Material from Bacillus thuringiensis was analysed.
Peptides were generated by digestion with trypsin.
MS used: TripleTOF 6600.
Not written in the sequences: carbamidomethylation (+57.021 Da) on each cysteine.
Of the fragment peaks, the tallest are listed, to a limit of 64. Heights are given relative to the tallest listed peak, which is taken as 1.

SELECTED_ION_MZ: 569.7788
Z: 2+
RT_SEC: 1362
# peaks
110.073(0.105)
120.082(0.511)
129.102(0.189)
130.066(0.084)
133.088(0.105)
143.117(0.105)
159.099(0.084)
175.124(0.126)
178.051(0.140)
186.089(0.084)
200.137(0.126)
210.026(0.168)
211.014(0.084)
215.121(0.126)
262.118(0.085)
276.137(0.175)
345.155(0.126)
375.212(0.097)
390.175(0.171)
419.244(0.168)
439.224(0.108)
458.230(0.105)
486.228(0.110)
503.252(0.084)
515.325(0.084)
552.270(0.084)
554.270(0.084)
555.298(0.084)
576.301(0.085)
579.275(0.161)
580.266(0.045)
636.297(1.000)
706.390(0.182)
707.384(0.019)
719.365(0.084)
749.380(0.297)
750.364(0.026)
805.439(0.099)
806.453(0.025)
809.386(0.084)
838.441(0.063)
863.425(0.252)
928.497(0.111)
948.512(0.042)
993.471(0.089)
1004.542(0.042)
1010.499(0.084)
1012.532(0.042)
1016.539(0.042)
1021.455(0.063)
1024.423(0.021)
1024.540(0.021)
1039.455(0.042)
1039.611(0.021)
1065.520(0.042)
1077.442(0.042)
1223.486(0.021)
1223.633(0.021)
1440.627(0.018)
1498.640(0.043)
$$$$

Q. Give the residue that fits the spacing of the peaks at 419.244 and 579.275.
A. Subtraction gives 160.031, which matches the residue mass of cysteine (C) with carbamidomethylation (160.031).

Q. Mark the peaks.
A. y3 (419.244), y4 (579.275), y5 (636.297), y6 (749.380), y7 (863.425), y8 (1010.499), b3 (276.137), b4 (390.175), y8-NH3 (993.471), FN internal (262.118), immonium F (120.082)

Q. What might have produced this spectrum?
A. GAFNIGCMIR
Estimated confidence: secure
Competing matches: none in contention

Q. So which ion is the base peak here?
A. m/z: 636.297 | Ion: y5 | Description: the last 5 residues (GCMIR), charge 1+

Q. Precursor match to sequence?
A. The mass error is +0.6 ppm, as the calculated m/z is 569.7784.